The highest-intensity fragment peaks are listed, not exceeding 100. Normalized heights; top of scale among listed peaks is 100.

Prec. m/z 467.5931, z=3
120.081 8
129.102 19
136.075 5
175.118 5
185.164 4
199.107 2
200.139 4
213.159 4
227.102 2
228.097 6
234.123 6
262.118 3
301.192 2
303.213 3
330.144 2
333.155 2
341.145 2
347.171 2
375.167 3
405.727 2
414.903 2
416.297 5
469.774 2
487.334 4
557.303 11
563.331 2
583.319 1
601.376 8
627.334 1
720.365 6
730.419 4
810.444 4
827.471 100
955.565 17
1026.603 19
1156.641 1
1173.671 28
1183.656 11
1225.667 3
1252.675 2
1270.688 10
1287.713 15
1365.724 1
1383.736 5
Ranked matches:
1. [Acetyl]-ANFAKPENALKR: almost certain
PTMs: acetylation on the N-terminus | Elemental formula: C62H101N19O18 | Matched intensity: 78% | Measured neutral mass: 1399.757 Da
Peaks accounted for: imm(F) at 120.081 | y1 at 175.118 | int(PE-CO) at 199.107 | y3-NH3^2+ at 200.139 | int(PE) at 227.102 | b2 at 228.097 | int(NF-CO) at 234.123 | int(NF) at 262.118 | y5^2+ at 301.192 | y2 at 303.213 | int(NFA) at 333.155 | int(PEN) at 341.145 | a3 at 347.171 | b3 at 375.167 | y7-NH3^2+ at 405.727 | y3 at 416.297 | y8-NH3^2+ at 469.774 | y4 at 487.334 | y5 at 601.376 | y6 at 730.419 | y7-NH3 at 810.444 | y7 at 827.471 | y8 at 955.565 | y9 at 1026.603 | y10-NH3 at 1156.641 | y10 at 1173.671 | y11-NH3 at 1270.688 | y11 at 1287.713

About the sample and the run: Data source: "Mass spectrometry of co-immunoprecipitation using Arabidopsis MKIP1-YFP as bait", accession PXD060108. Sample organism: Arabidopsis thaliana. Sample details: strain: Col-0; extract: anti-YFP co-immunoprecipitate. The digesting enzyme was trypsin. The peptides were measured on Q Exactive. Peaks come from MaxQuant's processed lists, in which most multiply charged fragments are given as 1+.